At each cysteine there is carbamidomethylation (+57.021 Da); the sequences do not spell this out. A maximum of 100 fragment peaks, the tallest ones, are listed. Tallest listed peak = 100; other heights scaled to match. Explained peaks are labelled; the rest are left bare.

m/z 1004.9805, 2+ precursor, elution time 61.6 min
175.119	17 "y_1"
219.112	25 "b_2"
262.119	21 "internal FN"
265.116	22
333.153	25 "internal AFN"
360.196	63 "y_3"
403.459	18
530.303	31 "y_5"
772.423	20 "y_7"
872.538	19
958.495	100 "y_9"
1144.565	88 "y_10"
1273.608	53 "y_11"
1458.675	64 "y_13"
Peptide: FAFNAGQEWGELEGIANR
Match probability: 0.99
Modified residues: none
Formula: C90H129N25O28
Theoretical neutral mass: 2007.9439 Da
Precursor error: +1.3 ppm
Intensity explained: 89%
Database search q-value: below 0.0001
Protein: Glycine--tRNA ligase (glyQS, A0A9R0P2W5)
Protein positions: 273-290

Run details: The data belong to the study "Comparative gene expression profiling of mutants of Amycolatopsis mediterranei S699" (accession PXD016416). The specimen is from Amycolatopsis mediterranei S699. The digesting enzyme was trypsin. The spectra were recorded on Q Exactive.